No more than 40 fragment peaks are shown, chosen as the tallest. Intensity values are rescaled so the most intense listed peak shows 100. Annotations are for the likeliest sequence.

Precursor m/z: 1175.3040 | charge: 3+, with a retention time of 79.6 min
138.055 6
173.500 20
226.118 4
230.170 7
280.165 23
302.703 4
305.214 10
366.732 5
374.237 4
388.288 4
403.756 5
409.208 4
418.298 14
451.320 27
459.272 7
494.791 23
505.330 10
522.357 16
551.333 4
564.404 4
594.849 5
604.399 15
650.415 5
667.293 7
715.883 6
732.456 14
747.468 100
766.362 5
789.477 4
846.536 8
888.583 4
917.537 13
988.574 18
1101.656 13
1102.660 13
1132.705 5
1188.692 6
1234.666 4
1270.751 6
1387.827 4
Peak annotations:
y1: 451.320
y2: 522.357
y3: 650.415
y4: 747.468
y4^2+: 374.237
y5: 846.536
b1: 418.298
b2: 505.330
b3: 604.399
b4: 732.456
b5: 789.477
b6: 917.537
b7: 988.574
b8: 1101.656
b9: 1188.692
internal-PQ: 226.118
whole tag: 305.214
b8 iso1: 1102.660
Candidate sequences:
1) [TMTpro]-LSVQGQAISVVGSQSTM[Oxidation]SPLEEEVPQAK[TMTpro], 90%
Modifications: a TMTpro tag on the N-terminus, oxidation on M17 and a TMTpro tag on K28
Chemical formula: C139[13C]14H257N35[15N]4O52S
Precursor error: +4.7 ppm
Share of listed intensity explained: 65%
Protein: Symplekin scaffold protein (Sympk, A0A0G2K1E5)
Residues whose order the peaks leave open: V10-E23

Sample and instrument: Material from Rattus norvegicus was analysed. Sample conditions: material: whole brain. Digest: trypsin. Setup: Orbitrap Fusion, HCD.